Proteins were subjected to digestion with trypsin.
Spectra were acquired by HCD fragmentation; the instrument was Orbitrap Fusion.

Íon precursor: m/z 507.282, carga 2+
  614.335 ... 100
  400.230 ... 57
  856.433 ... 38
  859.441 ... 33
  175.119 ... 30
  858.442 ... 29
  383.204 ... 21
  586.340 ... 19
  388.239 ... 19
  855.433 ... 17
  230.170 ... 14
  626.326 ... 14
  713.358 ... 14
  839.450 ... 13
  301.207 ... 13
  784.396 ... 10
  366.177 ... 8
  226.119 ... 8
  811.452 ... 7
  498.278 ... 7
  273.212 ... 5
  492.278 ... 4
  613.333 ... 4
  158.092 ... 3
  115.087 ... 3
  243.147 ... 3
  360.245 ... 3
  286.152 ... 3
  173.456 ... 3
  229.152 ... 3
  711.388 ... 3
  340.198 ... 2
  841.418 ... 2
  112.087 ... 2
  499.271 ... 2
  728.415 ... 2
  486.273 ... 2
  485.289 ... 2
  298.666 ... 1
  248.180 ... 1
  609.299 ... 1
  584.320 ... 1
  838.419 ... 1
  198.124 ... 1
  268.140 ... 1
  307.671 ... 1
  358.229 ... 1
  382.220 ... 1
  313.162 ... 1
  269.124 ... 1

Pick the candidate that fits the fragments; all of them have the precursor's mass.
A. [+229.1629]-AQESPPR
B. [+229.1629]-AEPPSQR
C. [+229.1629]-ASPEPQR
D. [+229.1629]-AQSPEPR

C
A count of matched b and y ions gives 4 for A, 6 for B, 10 for C and 4 for D.

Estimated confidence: confident
Identified fragments: 112.087 Imm-R-NH3, 158.092 y1-NH3, 175.119 y1, 198.124 internal-PQ-CO, 226.119 internal-PQ, 230.170 cleaved tag, 273.212 a1, 286.152 y2-NH3, 301.207 b1, 360.245 a2, 382.220 y3-H2O, 383.204 y3-NH3, 388.239 b2, 400.230 y3, 485.289 b3, 498.278 precursor-H2O^2, 586.340 a4, 609.299 y5-NH3, 614.335 b4, 626.326 y5, 711.388 b5, 713.358 y6, 811.452 a6, 839.450 b6